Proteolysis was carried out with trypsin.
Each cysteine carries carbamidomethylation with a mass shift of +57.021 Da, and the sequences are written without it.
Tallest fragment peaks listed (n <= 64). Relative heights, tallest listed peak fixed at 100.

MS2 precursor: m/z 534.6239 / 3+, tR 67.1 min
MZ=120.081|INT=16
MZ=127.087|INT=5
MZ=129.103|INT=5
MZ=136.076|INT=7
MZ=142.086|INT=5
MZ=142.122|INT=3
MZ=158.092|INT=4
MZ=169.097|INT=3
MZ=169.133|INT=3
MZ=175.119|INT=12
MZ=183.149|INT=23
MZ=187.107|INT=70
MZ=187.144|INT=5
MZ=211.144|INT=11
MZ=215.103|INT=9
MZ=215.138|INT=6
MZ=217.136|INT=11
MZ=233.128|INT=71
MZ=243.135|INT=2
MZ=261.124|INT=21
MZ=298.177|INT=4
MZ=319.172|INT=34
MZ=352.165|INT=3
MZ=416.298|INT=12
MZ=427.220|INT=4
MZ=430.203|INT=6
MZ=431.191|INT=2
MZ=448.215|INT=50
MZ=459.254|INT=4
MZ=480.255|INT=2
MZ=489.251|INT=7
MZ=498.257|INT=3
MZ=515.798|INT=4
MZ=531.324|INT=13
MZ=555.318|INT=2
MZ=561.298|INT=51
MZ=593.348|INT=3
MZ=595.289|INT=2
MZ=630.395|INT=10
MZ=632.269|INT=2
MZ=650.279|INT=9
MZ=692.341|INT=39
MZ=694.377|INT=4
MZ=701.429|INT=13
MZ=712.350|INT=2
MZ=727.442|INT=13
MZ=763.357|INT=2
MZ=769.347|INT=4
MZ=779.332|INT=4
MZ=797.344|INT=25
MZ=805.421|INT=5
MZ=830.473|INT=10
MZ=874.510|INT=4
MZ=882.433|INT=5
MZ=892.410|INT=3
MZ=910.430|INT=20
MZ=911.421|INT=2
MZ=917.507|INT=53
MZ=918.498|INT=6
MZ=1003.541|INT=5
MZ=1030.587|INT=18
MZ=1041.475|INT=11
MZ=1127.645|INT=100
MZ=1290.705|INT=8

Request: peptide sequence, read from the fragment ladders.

Neutral mass 1600.850 Da (precursor m/z 534.6239, 3+).

Take water plus a proton (19.018) as the start and read the y series from the C-terminus:
y1 175.119: +156.101 = R
y3 416.298: +241.179 = a gap, perhaps K + L/I
y4 531.324: +115.026 = D
y5 630.395: +99.071 = V
y6 701.429: +71.034 = A
y7 830.473: +129.044 = E
y8 917.507: +87.034 = S
y9 1030.587: +113.080 = L/I
y10 1127.645: +97.058 = P
y11 1290.705: +163.060 = Y
From the last y ion to the whole peptide (MH+): 311.15 = an open gap

Sequence with mass gaps: [gap 311.15]YPLSEAVD[gap 241.179]R. Read L as L or I.

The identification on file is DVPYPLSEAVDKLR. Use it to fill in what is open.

DVP weighs 311.148, for the gap of 311.15.
KL weighs 241.179, for the gap of 241.179.
Total: 1600.846 Da calculated, 1600.850 Da from the precursor.

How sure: confident
Peak assignments: 136.076 [immonium Y], 158.092 [y1-NH3], 175.119 [y1], 183.149 [int PL-CO], 187.107 [a2], 211.144 [int PL], 215.103 [b2], 233.128 [int PY-CO], 261.124 [int PY], 298.177 [int PLS], 416.298 [y3], 427.220 [int PLSE], 459.254 [y8²⁺], 498.257 [int PLSEA], 515.798 [y9²⁺], 531.324 [y4], 555.318 [y10-H2O²⁺], 630.395 [y5], 694.377 [y12²⁺], 701.429 [y6], 830.473 [y7], 917.507 [y8], 1030.587 [y9], 1127.645 [y10], 1290.705 [y11]
Likely interfering peptide: DSDKGFFLMIEGSR (3+), giving 319.172 [y3], 448.215 [y4], 561.298 [y5], 650.279 [b6], 692.341 [y6], 797.344 [b7], 805.421 [y7], 910.430 [b8], 1041.475 [b9]